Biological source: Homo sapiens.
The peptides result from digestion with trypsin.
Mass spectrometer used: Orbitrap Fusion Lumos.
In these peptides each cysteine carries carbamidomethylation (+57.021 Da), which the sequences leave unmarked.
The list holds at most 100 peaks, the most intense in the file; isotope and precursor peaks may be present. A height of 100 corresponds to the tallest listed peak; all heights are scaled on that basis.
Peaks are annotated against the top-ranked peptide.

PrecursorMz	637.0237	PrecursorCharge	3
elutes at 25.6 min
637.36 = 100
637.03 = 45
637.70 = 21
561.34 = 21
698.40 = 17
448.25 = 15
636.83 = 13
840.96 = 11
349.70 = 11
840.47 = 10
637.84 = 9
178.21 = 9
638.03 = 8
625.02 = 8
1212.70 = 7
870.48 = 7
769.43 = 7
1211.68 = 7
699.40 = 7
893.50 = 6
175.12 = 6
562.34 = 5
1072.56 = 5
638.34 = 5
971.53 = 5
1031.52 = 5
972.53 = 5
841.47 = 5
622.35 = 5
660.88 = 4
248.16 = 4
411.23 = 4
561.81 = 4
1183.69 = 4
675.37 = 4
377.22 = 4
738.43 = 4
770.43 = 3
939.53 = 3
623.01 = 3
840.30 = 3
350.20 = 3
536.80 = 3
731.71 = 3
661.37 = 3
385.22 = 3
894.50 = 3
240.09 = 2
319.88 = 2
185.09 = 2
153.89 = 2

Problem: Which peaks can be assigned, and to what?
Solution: y1 175.12 | y3 377.22 | y4 448.25 | y5 561.34 | y6 698.40 | y6(2+) 349.70 | y7 769.43 | y7(2+) 385.22 | y8 870.48 | y9 971.53 | y10(2+) 536.80 | y16(2+) 840.47 | b7 738.43 | b12 1211.68 | b11-H2O(2+) 561.81 | a12 1183.69 | p(3+) 637.03 | int(PS) 185.09 | y6(2+) 13C 350.20 | y5 13C 562.34 | p(3+) 13C 637.36 | p(3+) 13C2 637.70 | p(3+) 13C3 638.03 | y6 13C 699.40 | y7 13C 770.43 | y16(2+) 13C 840.96 | y16(2+) 13C2 841.47 | y9 13C 972.53

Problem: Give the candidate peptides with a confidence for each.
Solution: TKPRPSAVTTTAHLATTR - 99%

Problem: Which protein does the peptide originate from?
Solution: Three-prime repair exonuclease 1 (TREX1, Q9NSU2), residues 241 to 258.

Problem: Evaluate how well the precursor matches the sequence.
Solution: m/z calculated: 637.0253. Resulting error: -2.5 ppm.

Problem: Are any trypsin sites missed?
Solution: None.